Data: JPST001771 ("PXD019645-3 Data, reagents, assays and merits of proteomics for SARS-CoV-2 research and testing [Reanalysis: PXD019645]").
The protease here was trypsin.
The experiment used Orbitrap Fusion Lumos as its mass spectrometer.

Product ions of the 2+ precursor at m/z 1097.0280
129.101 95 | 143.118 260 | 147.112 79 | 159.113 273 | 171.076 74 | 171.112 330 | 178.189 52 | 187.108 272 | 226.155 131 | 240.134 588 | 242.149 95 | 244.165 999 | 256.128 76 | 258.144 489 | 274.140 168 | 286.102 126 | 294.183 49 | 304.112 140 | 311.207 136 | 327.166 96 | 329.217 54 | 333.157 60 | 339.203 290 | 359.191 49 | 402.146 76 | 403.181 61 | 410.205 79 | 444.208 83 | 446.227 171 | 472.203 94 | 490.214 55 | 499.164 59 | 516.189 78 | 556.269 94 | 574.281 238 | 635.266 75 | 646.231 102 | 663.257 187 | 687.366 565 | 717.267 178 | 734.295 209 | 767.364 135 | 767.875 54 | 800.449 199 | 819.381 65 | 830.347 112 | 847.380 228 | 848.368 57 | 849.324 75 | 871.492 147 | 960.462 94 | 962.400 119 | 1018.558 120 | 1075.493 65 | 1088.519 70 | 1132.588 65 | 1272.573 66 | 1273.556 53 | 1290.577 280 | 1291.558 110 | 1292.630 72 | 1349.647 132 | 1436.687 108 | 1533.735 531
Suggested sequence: AVSVSTDPSGC[Carbamidomethyl]NFAILQSDPK 99%
Mods: carbamidomethylation on C11
Molecular formula: C93H149N25O34S
Mass error: -0.2 ppm
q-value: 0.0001
Peaks accounted for:
129.101 95 "y1-H2O" | 143.118 260 "a2" | 147.112 79 "y1" | 159.113 273 "int. VS-CO" | 171.076 74 "unknown" | 171.112 330 "b2" | 178.189 52 "unknown" | 187.108 272 "int. VS" | 226.155 131 "y2-H2O" | 240.134 588 "b3-H2O" | 242.149 95 "int. LQ" | 244.165 999 "y2" | 256.128 76 "int. SVS-H2O" | 258.144 489 "b3" | 274.140 168 "int. SVS" | 286.102 126 "int. STD-H2O" | 294.183 49 "unknown" | 304.112 140 "int. STD" | 311.207 136 "unknown" | 327.166 96 "unknown" | 329.217 54 "unknown" | 333.157 60 "int. NFA" | 339.203 290 "b4-H2O" | 359.191 49 "y3" | 402.146 76 "int. PSGC[Carbamidomethyl]" | 403.181 61 "int. VSTD" | 410.205 79 "unknown" | 444.208 83 "int. LQSD" | 446.227 171 "y4" | 472.203 94 "unknown" | 490.214 55 "unknown" | 499.164 59 "unknown" | 516.189 78 "int. PSGC[Carbamidomethyl]N" | 556.269 94 "y5-H2O" | 574.281 238 "y5" | 635.266 75 "unknown" | 646.231 102 "unknown" | 663.257 187 "int. PSGC[Carbamidomethyl]NF" | 687.366 565 "y6" | 717.267 178 "unknown" | 734.295 209 "unknown" | 767.364 135 "y14^2+" | 767.875 54 "unknown" | 800.449 199 "y7" | 819.381 65 "unknown" | 830.347 112 "unknown" | 847.380 228 "unknown" | 848.368 57 "unknown" | 849.324 75 "unknown" | 871.492 147 "y8" | 960.462 94 "unknown" | 962.400 119 "unknown" | 1018.558 120 "y9" | 1075.493 65 "unknown" | 1088.519 70 "parent-NH3^2+" | 1132.588 65 "y10" | 1272.573 66 "unknown" | 1273.556 53 "unknown" | 1290.577 280 "unknown" | 1291.558 110 "unknown" | 1292.630 72 "y11" | 1349.647 132 "y12" | 1436.687 108 "y13" | 1533.735 531 "y14"